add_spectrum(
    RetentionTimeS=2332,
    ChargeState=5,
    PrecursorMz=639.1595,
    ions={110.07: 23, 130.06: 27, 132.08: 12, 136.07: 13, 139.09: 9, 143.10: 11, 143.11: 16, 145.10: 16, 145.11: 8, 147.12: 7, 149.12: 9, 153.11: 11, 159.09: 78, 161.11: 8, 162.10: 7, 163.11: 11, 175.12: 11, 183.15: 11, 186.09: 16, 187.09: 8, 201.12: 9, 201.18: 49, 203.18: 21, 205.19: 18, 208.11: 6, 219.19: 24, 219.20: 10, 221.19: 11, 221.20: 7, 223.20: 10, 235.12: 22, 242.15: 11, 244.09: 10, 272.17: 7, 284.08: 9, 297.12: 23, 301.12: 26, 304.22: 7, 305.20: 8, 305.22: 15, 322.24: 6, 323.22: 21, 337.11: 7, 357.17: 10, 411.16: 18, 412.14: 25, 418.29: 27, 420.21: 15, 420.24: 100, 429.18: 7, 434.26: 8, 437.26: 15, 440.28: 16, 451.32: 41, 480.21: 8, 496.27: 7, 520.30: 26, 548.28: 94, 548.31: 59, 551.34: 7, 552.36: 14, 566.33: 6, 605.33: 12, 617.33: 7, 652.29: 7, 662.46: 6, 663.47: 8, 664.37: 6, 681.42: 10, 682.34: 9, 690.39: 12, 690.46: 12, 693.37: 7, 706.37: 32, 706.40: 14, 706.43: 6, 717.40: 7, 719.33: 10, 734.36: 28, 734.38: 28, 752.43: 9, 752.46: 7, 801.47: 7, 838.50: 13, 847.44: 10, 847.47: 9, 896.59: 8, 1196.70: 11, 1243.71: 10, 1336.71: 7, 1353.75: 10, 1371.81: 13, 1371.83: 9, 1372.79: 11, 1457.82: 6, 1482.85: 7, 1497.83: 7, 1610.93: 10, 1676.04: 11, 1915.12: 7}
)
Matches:
1. [iTRAQ8plex]-DQWLQGQDIQPILRPLPHAETK[iTRAQ8plex] | good
Elemental formula: C130[13C]14H231N39[15N]2O40
Calculated monoisotopic mass: 3190.7712 Da
Explained intensity: 33%
Cleavages seen: 10 of 21
Taxon: Felis catus
Neutral mass: 3190.761 Da
Residues whose order the peaks leave open: Q5-Q10, P11-R14, P15-H18
Peak annotations: 451.32 [y1 +K[iTRAQ8plex]], 552.36 [y2 +T], 681.42 [y3 +E], 752.43 [y4 +A], 1196.70 [y8], 1676.04 [y12], 838.50 [y12++], 420.24 [b1 +[iTRAQ8plex]-D], 548.31 [b2 +Q], 734.38 [b3 +W], 847.47 [b4 +L], 520.30 [a2], 706.37 [a3], 301.12 [internal GQD], 110.07 [imm H], 159.09 [imm W], 305.22 [cleaved tag]

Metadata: Biological source: Felis catus. Digestion protease: trypsin. Spectra from TripleTOF 5600.